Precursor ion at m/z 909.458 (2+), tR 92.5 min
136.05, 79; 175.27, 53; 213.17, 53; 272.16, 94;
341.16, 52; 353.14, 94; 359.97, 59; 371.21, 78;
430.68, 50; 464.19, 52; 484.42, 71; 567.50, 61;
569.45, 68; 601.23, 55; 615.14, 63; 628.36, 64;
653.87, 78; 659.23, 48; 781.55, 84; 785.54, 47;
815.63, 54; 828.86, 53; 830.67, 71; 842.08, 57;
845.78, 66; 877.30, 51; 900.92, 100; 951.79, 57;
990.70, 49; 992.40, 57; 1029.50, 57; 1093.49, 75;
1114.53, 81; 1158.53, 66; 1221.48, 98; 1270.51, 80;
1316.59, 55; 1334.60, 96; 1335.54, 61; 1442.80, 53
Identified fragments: y1 = 175.27, y5 = 601.23, y8 = 992.40, y9 = 1093.49, y10 = 1221.48, y11 = 1334.60, b2 = 213.17, b4 = 371.21, b5 = 484.42, b4-H2O = 353.14, y2 or a3 = 272.16, y11+i = 1335.54
Peptide matches: {"VISALLQTM[Oxidation]EDQSNPR": "almost certain"}
PTMs: oxidation on M9
Chemical formula: C75H128N22O28S
Explained intensity: 33%
Backbone bonds with an ion: 8 of 15
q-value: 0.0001
Protein match: Importin-5 (kpnb3, B8JHR9)
Position in protein: 438-453
Organism: Danio rerio
Observed mass: 1816.901 Da

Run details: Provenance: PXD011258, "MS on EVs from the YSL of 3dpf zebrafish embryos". Taxon: Danio rerio. Sample conditions: material: extracellular vesicles. Peptides were produced with trypsin as the protease. Note that the data were acquired on LTQ Orbitrap with HCD fragmentation. Expect fragment mass errors of up to 0.5 m/z.